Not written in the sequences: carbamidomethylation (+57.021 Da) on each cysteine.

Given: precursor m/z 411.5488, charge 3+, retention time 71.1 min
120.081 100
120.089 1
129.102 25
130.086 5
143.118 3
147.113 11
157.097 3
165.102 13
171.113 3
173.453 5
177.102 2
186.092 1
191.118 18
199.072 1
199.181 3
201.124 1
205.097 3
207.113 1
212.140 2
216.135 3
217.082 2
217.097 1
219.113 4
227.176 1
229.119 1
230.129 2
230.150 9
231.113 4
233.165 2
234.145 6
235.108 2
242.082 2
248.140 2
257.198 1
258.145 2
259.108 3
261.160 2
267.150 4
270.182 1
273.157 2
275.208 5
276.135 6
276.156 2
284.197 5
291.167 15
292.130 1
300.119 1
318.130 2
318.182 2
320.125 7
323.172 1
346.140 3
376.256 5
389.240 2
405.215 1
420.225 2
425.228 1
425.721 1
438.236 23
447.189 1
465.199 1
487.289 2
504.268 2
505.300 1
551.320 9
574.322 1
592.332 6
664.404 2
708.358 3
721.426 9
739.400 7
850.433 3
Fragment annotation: 147.113 y1 | 275.208 y2 | 376.256 y3 | 505.300 y4 | 592.332 y5 | 739.400 y6 | 219.113 b2 | 129.102 y1-H2O | 130.086 y1-NH3 | 257.198 y2-H2O | 487.289 y4-H2O | 574.322 y5-H2O | 850.433 y7-NH3 | 425.228 y7-H2O^2 | 425.721 y7-NH3^2 | 191.118 a2 | 199.072 int(SE-H2O) | 207.113 int(FS-CO) | 212.140 int(TK-H2O) | 217.082 int(SE) | 217.097 int(FS-H2O) | 230.150 int(TK) | 235.108 int(FS) | 248.140 int(FQ-CO) | 276.135 int(FQ) | 300.119 int(SET-H2O) | 318.130 int(SET) | 465.199 int(FSET) | 120.081 imm. F
Peptide candidates: {"AFFQFSETKK": "very high"}
Modifications: none | Error: +0.7 ppm | Intensity explained: 58% | From protein: Outer membrane protein (HMPREF0397_1767, D5REY2) | Position in protein: 29-38 | Precursor neutral mass: 1231.625 Da | Order not fixed by the main ion series: A1-F2, F3-Q4

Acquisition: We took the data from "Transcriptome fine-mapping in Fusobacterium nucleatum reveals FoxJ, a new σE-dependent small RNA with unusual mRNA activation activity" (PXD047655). Source species: Fusobacterium nucleatum subsp. nucleatum ATCC 23726. Sample details: strain: ATCC 23726; material: cells; genome: NZ_CP028109.1. Enzymatic digestion was performed using trypsin. Setup: Orbitrap Fusion, HCD.